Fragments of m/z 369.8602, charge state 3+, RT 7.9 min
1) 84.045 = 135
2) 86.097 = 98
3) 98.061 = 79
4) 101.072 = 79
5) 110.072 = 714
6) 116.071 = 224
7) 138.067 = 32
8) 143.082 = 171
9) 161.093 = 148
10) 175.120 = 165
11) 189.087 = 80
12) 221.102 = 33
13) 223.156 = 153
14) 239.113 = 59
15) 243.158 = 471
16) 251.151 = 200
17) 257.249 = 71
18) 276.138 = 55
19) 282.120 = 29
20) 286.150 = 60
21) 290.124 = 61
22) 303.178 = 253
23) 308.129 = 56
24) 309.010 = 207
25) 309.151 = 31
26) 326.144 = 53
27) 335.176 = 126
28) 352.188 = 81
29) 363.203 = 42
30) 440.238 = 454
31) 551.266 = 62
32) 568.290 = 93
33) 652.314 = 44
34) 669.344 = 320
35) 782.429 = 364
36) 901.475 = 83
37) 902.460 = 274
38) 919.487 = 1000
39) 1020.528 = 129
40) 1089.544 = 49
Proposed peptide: STHLTQHQR - 99%
PTMs: none | Molecular formula: C45H74N18O15 | Precursor mass error: +0.6 ppm | Share of listed intensity explained: 77% | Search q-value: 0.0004 | Precursor neutral mass: 1106.559 Da
Annotated peaks:
mz,ion
84.045,imm Q-NH3
86.097,imm L/I
101.072,imm Q
110.072,imm H
161.093,a_2
175.120,y_1
189.087,b_2
221.102,TH-H2O internal
223.156,HL-CO internal
239.113,TH internal
251.151,HL internal
276.138,y_4-NH3 2+
286.150,y_2-NH3
303.178,y_2
326.144,b_3
335.176,y_5 2+
440.238,y_3
551.266,y_4-NH3
568.290,y_4
652.314,y_5-NH3
669.344,y_5
782.429,y_6
901.475,y_7-H2O
902.460,y_7-NH3
919.487,y_7
1020.528,y_8

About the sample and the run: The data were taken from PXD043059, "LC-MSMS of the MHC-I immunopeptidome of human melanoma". The biological material was derived from Homo sapiens. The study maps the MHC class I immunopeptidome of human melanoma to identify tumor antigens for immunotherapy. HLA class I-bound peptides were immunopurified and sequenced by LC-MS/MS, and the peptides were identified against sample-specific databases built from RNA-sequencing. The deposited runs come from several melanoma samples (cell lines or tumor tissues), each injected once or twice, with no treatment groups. Recorded for this sample: extract: MHC class I immunoprecipitated peptides. The experiment did not involve protease digestion of the sample. Analysis was carried out on orbitrap.